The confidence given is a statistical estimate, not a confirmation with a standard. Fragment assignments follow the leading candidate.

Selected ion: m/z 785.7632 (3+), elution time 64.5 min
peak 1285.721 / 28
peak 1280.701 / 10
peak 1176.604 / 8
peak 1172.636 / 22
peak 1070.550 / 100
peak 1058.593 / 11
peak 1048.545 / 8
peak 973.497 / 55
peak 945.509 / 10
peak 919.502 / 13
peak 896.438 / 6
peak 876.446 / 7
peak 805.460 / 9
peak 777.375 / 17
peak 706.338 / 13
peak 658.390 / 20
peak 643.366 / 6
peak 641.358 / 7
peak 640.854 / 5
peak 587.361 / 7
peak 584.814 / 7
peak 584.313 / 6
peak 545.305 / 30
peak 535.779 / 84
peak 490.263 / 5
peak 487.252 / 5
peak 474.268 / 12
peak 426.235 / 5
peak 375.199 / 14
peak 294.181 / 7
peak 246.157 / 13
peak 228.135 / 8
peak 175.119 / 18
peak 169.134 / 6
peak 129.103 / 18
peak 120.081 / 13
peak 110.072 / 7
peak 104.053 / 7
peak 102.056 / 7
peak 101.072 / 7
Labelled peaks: y1 +R (175.119), y4 +TVD (490.263), y6 +SE (706.338), y7 +A (777.375), y8 +V (876.446), y9 +P (973.497), y9(2+) (487.252), y10 +P (1070.550), y10(2+) (535.779), b5 (587.361), b5(2+) (294.181), b8 +QET (945.509), b9 +L (1058.593), b10 +N (1172.636), b11 +L (1285.721), b11(2+) (643.366), y19-H2O(2+) (1048.545), internal-LN (228.135), immonium Q (101.072), immonium E (102.056), immonium M (104.053)
Putative IDs:
- KLTMLQETLNLPPVASETVDR	0.99
PTMs: none; Precursor error: +6.9 ppm; Source protein: E3 ubiquitin-protein ligase TRAIP (TRAIP, Q9BWF2); Protein positions: 270-290; Taxon: Homo sapiens; Observed mass: 2354.268 Da

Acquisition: Biological source: Homo sapiens. Recorded for this sample: strain: U2OS; material: cells; method: Q Exactive HF; fraction: F2. For digestion, trypsin was used. Method used for fragmentation: HCD.